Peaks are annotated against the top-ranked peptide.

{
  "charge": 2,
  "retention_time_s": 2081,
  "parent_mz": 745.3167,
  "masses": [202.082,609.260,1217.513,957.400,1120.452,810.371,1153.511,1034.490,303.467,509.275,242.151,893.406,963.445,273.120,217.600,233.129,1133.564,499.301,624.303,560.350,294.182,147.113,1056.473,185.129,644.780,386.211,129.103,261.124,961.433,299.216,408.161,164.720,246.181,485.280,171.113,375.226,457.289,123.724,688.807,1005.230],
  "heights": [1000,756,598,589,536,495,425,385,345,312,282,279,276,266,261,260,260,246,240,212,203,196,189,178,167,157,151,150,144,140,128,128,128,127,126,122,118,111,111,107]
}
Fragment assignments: 147.113 = y1, 294.182 = y2, 509.275 = y5, 624.303 = y6, 810.371 = y8, 957.400 = y9, 1120.452 = y10, 1217.513 = y11, 609.260 = y11++, 644.780 = y12++, 202.082 = b2, 273.120 = b3, 129.103 = y1-H2O, 893.406 = y9-CH4SO, 1153.511 = y11-CH4SO, 233.129 = internal PY-CO, 261.124 = internal PY, 408.161 = internal PYM(+15.99)
Shortlist:
1. SNAPYM(+15.99)ADDSGAFK	firm, 99%
Modified residues: oxidation on M6
Chemical formula: C63H92N16O24S
Monoisotopic mass: 1488.6191 Da
Cleavages seen: 9 of 13
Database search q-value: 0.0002
Species: Drosophila melanogaster
Observed mass: 1488.619 Da

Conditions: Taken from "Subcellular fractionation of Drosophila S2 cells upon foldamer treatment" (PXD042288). The biological source of the sample is Drosophila melanogaster. Sample details: material: cultured cells; medium: Schneider's Drosophila medium; time: 48 h. The protein sample was treated with trypsin for digestion. Setup: Q Exactive HF, HCD.